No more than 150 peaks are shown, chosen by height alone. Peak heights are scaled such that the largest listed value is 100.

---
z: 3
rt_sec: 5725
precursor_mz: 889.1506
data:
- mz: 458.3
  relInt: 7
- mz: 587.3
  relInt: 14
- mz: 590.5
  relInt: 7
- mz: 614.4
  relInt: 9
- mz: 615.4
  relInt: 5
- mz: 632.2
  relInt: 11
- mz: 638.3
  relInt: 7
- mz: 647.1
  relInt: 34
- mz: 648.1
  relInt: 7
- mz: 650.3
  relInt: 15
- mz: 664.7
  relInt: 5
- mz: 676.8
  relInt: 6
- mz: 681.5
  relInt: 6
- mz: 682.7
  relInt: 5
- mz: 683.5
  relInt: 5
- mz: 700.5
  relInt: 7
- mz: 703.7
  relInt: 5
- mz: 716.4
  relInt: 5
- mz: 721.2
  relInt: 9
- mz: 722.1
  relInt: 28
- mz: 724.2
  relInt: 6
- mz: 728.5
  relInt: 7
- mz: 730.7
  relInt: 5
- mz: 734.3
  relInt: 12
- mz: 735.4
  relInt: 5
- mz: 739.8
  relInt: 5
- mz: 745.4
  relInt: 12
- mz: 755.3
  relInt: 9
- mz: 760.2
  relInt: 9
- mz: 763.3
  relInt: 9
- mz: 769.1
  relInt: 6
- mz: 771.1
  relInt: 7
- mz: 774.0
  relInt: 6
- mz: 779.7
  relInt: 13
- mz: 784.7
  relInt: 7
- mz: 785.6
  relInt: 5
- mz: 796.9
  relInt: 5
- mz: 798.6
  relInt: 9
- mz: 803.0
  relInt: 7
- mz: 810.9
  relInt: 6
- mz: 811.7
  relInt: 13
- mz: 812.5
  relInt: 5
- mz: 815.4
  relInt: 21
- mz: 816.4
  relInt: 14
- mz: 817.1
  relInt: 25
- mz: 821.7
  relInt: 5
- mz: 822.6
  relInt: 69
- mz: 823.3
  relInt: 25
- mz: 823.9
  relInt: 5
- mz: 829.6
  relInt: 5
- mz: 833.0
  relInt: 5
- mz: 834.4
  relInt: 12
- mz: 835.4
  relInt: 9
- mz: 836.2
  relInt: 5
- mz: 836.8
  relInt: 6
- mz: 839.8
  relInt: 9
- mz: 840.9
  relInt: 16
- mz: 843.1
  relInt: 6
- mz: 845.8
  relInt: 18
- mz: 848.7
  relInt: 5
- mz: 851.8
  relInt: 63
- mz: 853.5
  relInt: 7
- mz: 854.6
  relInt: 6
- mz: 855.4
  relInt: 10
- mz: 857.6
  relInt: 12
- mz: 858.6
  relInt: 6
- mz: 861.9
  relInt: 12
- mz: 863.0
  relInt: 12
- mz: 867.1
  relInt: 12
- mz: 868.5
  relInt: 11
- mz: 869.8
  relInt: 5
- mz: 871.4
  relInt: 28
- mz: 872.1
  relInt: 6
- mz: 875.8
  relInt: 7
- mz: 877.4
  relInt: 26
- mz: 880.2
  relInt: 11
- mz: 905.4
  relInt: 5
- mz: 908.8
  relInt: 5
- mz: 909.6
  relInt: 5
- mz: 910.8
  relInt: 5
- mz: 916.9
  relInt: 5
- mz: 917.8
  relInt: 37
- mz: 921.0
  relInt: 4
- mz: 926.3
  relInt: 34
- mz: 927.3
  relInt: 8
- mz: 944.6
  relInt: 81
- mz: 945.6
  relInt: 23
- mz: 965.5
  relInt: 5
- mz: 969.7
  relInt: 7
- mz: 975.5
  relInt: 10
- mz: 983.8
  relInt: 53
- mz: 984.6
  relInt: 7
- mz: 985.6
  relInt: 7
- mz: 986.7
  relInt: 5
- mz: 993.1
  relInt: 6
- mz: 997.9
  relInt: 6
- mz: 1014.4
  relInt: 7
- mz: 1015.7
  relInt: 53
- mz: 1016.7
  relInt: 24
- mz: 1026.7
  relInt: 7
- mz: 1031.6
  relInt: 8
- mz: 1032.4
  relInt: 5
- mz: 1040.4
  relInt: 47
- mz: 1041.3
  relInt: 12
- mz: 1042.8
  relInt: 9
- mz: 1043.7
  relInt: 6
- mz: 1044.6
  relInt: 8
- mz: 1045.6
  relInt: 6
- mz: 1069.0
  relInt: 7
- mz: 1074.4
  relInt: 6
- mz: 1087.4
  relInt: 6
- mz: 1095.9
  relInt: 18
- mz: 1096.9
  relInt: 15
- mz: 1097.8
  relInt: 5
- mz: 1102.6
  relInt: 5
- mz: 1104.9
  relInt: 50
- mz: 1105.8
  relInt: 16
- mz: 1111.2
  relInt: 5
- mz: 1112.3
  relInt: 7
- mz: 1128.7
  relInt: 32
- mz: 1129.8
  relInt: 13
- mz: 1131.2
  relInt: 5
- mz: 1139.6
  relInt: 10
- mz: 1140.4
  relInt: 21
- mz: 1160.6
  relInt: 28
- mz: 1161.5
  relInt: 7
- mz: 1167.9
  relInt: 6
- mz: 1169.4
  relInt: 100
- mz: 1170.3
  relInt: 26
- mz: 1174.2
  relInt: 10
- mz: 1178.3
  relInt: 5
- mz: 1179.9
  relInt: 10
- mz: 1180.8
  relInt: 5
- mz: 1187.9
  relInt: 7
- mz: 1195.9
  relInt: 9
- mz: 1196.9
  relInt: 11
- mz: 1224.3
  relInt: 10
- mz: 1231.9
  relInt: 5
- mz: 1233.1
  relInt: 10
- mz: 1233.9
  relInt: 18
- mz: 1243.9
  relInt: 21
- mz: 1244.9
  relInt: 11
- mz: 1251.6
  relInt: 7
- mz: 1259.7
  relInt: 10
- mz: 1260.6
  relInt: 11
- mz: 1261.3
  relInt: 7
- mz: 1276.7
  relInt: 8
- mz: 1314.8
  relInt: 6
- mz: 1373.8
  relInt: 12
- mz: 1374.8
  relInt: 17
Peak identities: no ion series assigned
Match: none found

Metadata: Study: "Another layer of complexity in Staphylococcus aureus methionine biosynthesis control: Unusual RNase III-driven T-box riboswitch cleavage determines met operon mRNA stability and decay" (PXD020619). Organism of origin: Staphylococcus aureus subsp. aureus str. Newman. Proteins were cut into peptides with trypsin. The fragmentation method was CID. Low-resolution MS/MS; allow 0.5 m/z on fragment masses.